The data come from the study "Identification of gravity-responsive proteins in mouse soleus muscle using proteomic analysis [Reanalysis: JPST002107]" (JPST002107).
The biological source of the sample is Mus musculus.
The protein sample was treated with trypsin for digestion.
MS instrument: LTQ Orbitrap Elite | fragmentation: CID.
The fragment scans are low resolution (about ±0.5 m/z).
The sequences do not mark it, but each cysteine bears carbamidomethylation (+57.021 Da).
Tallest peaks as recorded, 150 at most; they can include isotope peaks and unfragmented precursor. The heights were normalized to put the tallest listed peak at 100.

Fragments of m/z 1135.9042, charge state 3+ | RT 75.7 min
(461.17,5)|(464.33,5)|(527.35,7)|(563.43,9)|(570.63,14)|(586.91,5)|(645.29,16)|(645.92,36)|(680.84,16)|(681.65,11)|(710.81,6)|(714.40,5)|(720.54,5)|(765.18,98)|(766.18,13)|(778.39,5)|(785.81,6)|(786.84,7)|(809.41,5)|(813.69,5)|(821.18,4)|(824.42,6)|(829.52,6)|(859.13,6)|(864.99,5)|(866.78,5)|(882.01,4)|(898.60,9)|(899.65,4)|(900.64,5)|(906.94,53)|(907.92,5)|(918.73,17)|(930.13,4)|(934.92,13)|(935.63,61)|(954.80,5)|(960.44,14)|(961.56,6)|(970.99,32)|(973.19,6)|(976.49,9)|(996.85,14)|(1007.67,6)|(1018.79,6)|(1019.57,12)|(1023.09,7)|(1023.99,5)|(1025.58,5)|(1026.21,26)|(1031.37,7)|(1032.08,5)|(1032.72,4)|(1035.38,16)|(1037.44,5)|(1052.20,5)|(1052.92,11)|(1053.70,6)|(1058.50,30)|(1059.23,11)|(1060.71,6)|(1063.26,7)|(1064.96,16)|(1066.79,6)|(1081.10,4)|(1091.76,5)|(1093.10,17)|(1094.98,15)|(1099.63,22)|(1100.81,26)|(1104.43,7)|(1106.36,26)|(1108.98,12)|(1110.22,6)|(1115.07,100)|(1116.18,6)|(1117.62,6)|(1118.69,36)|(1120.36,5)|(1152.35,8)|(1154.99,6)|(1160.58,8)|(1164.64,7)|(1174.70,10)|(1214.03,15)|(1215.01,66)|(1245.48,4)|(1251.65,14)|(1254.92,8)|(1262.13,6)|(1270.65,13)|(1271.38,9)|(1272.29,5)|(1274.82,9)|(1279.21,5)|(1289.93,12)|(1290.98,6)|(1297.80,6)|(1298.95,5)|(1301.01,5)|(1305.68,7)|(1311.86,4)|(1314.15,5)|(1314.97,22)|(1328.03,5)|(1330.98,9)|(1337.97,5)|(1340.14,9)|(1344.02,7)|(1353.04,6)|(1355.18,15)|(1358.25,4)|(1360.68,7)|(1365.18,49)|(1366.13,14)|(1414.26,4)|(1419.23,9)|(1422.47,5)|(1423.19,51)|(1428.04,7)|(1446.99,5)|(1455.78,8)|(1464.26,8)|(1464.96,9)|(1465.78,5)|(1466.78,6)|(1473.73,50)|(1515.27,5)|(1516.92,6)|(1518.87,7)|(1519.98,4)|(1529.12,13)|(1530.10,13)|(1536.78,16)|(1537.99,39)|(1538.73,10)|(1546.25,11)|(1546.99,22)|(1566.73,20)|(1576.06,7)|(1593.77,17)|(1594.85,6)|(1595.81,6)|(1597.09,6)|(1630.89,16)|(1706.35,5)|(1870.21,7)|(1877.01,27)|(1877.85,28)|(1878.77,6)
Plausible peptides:
  DVVM[+15.9949]TDTSITEEQAGPGEPAAPFFISKPVVQK with an M+1 precursor: 0.40
  anything else: 0.60
Neutral mass: 3404.691 Da (M+1 peak)
Identified fragments:
461.17: b4
645.29: y11^2
765.18: y14^2
778.39: b7
898.60: y8
899.65: y8 M+1
906.94: y17^2
934.92: y18^2
960.44: b9-H2O
961.56: b9-H2O M+1
970.99: y19^2
1174.70: y10-H2O
1214.03: y23^2
1270.65: y24^2
1289.93: y11
1290.98: y11 M+1
1314.15: y25^2
1360.68: y12
1365.18: y26^2
1422.47: y27^2
1466.78: b28^2
1529.12: y14
1530.10: y14 M+1
1536.78: b14
1546.25: y29^2
1593.77: b15
1594.85: b15 M+1
1595.81: y30^2
1877.01: b18
1877.85: b18 M+1